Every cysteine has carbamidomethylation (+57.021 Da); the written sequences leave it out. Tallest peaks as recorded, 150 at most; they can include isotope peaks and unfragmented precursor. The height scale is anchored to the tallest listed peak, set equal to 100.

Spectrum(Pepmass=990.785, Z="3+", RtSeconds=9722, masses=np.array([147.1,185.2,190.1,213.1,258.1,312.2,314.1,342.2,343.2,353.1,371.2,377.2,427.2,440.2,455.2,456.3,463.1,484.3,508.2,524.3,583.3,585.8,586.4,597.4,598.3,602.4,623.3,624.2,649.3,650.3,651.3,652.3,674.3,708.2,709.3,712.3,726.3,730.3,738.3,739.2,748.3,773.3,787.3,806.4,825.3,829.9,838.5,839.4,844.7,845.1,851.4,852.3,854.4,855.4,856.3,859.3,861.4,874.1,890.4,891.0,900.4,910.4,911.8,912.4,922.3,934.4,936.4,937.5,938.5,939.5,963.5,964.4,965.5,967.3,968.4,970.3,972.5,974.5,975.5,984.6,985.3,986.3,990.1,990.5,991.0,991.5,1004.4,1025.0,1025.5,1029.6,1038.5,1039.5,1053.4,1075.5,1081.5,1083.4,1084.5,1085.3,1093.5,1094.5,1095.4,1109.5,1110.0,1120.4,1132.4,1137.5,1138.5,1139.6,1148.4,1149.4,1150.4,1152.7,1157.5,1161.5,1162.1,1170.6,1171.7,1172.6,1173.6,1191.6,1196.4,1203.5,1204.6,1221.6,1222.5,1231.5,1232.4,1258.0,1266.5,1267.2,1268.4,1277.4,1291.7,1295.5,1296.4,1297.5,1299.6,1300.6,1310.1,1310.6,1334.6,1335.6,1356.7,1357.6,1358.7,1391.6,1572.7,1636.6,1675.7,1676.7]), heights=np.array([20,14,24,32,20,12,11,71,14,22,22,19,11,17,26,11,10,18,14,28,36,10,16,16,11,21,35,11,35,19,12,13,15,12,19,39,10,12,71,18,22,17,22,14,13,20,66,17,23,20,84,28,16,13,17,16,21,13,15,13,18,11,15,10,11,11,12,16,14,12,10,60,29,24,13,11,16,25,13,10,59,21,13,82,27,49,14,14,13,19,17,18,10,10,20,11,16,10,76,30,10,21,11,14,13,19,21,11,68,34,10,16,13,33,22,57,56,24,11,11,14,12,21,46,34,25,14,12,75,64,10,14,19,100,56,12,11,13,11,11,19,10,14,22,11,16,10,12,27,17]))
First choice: VLYMDAM[+31.9898]EYFPDELQEILDVM[+15.9949]TEK
How sure: 60%
Lower-ranked matches: VLYM[+31.9898]DAMEYFPDELQEILDVM[+15.9949]TEK, 25%
The doubt is over which residue is modified.
Organism: Mus musculus
Fragment assignments, assuming the first:
ion	m/z
b(10)	1295.5
y(7)	851.4
y(9)	1093.5
y(6)	738.3
b(9)	1148.4
y(14)++	838.5
y(8)	964.4
b(8)	985.3
b(10) M+1	1296.4
y(10)	1221.6
y(5)	623.3
b(9) M+1	1149.4
y(10) M+1	1222.5
b(2)	213.1
y(9) M+1	1094.5
y(8) M+1	965.5
y(4)	524.3
y(7) M+1	852.3
y(14)	1675.7
b(8)-H2O	967.3
b(8) M+1	986.3
y(10)-NH3	1204.6
y(1)	147.1
y(2)-H2O	258.1
y(11)	1334.6
y(3)	377.2
y(6) M+1	739.2
b(7)	856.3
y(14) M+1	1676.7
y(15)++	911.8
b(10)-H2O	1277.4
a(9)	1120.4
a(2)	185.2
b(8)-H2O M+1	968.4
b(13)	1636.6
y(5) M+1	624.2
y(11) M+1	1335.6
y(9)-H2O	1075.5

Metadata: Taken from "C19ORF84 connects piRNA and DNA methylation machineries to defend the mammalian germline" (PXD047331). The sample material stems from Mus musculus. The protease used was trypsin. Note that the data were acquired on Orbitrap Fusion Lumos with HCD fragmentation. The fragment scans are low resolution (about ±0.5 m/z).